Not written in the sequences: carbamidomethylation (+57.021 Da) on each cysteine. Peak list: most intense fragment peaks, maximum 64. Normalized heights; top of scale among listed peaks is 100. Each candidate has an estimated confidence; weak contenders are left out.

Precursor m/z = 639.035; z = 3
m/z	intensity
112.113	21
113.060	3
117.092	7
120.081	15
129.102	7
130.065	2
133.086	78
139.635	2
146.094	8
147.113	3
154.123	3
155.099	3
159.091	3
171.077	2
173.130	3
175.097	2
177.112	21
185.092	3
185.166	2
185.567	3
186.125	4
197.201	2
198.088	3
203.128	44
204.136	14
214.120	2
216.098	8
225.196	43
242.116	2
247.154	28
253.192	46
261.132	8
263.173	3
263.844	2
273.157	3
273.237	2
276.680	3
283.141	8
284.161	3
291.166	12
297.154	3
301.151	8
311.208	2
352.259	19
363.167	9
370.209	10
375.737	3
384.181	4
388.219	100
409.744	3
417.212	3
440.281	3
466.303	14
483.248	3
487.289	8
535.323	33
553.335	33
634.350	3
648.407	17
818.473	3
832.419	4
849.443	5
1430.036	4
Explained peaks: {"388.219": "y4", "253.192": "b2", "225.196": "a2", "553.335": "b5", "535.323": "b5-H2O", "112.113": "a1", "352.259": "b3", "648.407": "b6-H2O", "120.081": "immonium F", "466.303": "b4", "204.136": "y2", "291.166": "y3", "370.209": "y4-H2O", "363.167": "int NTF", "301.151": "int VNS", "283.141": "int VNS-H2O", "487.289": "y5", "216.098": "int NT", "129.102": "y1-H2O", "849.443": "y8", "832.419": "y8-NH3", "186.125": "y2-H2O", "198.088": "int NT-H2O", "634.350": "y6", "147.113": "y1", "284.161": "int VPS", "273.157": "y3-H2O", "185.092": "int PS", "214.120": "int VN"}
Potential peptides:
- (+26.02)-ILVNSITSLVNTFVPSGK	90%
PTMs: an acetaldehyde adduct on the N-terminus
Matched intensity: 63%
Cleavages seen: 11 of 17
Protein match: Acid ceramidase (Asah1, Q9WV54)
Protein's organism: Mus musculus
Measured neutral mass: 1914.083 Da
Order not shown by the fragments: I1-L2, I6-V10, N11-T12

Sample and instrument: The sample derives from Mus musculus. Sample details: extract: total cell lysate, 1D gel bands. The proteins underwent trypsin digestion. Tandem mass spectra were obtained on Q Exactive.